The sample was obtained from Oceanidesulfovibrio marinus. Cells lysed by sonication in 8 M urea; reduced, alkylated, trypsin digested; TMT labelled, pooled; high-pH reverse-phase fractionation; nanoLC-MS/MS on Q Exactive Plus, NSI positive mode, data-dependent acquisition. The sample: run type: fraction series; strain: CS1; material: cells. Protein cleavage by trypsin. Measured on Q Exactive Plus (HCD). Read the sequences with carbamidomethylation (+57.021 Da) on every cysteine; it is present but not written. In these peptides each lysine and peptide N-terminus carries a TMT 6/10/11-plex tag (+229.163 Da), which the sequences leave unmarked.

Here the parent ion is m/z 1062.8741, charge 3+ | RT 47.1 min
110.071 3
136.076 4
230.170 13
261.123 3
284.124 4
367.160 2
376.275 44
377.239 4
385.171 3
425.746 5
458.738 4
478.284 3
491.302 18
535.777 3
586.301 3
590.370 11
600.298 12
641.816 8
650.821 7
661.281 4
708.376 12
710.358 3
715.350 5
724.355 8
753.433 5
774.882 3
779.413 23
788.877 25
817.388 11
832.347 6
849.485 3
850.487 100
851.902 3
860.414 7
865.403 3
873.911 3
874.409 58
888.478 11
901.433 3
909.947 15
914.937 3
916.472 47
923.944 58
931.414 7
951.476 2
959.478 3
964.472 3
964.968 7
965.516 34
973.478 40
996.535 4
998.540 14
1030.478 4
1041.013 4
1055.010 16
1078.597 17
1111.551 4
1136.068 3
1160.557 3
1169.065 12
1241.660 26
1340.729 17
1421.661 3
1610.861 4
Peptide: FTTEAHPGETFEGNVVYIDPYVDK
Assignment confidence: almost certain
Mods: only the fixed ones
Chemical formula: C141[13C]8H218N30[15N]2O45
Precursor mass error: +1.3 ppm
Intensity explained: 89%
Fragment ions: 376.275 = y1, 491.302 = y2, 590.370 = y3, 753.433 = y4, 850.487 = y5, 425.746 = y5^2, 965.516 = y6, 1078.597 = y7, 1241.660 = y8, 1340.729 = y9, 1610.861 = y12, 1136.068 = y18^2, 377.239 = b1, 478.284 = b2, 708.376 = b4, 779.413 = b5, 916.472 = b6, 458.738 = b6^2, 535.777 = b8^2, 600.298 = b9^2, 650.821 = b10^2, 724.355 = b11^2, 788.877 = b12^2, 817.388 = b13^2, 874.409 = b14^2, 923.944 = b15^2, 973.478 = b16^2, 1055.010 = b17^2, 1111.551 = b18^2, 1169.065 = b19^2, 641.816 = b10-H2O^2, 715.350 = b11-H2O^2, 865.403 = b14-H2O^2, 914.937 = b15-H2O^2, 964.472 = b16-H2O^2, 964.968 = b16-NH3^2, 1160.557 = b19-NH3^2, 888.478 = a6, 261.123 = int PY, 284.124 = int PGE, 385.171 = int PGET, 661.281 = int PGETFE, 110.071 = Imm-H, 136.076 = Imm-Y, 230.170 = cleaved tag